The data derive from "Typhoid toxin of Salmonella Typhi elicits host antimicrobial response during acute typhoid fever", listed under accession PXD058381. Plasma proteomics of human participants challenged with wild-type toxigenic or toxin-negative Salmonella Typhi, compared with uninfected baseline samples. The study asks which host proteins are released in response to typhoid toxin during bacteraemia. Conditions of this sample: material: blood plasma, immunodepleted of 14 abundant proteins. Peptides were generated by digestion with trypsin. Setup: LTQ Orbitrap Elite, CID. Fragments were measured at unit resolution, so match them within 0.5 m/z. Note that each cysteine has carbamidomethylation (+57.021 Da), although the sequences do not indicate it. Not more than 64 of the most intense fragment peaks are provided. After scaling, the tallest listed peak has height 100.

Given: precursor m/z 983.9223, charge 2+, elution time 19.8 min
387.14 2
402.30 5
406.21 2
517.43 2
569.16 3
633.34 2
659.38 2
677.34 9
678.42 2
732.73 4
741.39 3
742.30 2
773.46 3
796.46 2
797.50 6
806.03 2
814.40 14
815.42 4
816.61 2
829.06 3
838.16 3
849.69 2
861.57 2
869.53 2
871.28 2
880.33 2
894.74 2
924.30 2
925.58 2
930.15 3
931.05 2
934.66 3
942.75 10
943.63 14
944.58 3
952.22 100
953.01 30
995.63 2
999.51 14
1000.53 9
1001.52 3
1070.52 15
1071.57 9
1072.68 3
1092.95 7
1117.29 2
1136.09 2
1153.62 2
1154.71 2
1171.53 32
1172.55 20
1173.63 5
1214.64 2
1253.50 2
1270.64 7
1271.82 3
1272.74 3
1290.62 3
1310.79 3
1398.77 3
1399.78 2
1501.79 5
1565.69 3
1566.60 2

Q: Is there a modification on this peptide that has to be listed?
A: Yes, list oxidation on M4.

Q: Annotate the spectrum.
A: 1171.53 is y10, 1172.55 is y10 isotope, 1070.52 is y9, 814.40 is y6, 999.51 is y8, 1071.57 is y9 isotope, 1000.53 is y8 isotope, 677.34 is y5, 1270.64 is y11, 402.30 is y3, 815.42 is y6 isotope, 1565.69 is b13, 773.46 is y13^2+, 1271.82 is y11 isotope, 569.16 is b4, 1398.77 is y12, 1290.62 is b11, 1399.78 is y12 isotope, 517.43 is y4, 1566.60 is b13 isotope, 678.42 is y5 isotope, 880.33 is b7-NH3, 659.38 is y5-H2O

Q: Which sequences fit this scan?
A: {"YEEM[+15.9949]QVTAGQHCDNLR": "99%"}

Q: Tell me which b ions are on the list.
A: b4, b11 and b13.

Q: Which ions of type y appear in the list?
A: y3, y4, y5, y6, y8, y9, y10, y11, y12 and y13.